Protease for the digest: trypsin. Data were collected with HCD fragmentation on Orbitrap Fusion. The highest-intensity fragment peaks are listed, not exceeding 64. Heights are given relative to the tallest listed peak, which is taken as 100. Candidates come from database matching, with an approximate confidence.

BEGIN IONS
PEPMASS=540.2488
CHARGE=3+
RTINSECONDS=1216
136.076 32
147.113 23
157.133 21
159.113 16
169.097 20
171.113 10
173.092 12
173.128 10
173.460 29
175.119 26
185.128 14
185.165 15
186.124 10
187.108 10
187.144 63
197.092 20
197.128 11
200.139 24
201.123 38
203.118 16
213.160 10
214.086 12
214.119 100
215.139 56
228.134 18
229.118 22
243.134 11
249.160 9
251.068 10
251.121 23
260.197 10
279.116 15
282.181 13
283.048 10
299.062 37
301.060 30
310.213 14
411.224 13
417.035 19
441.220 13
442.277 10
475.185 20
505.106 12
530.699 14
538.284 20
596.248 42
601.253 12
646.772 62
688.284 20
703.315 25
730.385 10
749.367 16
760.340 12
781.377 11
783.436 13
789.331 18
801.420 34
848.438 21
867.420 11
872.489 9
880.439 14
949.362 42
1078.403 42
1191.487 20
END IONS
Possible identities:
#1 VNITLEC(+57.02)TSC(+57.02)HER | 99%
Mods: carbamidomethylation on C7 and carbamidomethylation on C10; Formula: C64H107N21O24S2; Calculated mass: 1617.7239 Da; Intensity explained: 37%; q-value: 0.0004; Neutral mass: 1617.725 Da
Identified fragments: 175.12 = y1, 186.12 = a2, 197.09 = b2-NH3, 214.12 = b2, 411.22 = b4-NH3, 441.22 = y3, 475.19 = y7 2+, 530.70 = y8-H2O 2+, 596.25 = y9 2+, 601.25 = y4, 646.77 = y10 2+, 688.28 = y5, 703.32 = y11 2+, 760.34 = y12 2+, 789.33 = y6, 949.36 = y7, 1078.40 = y8, 1191.49 = y9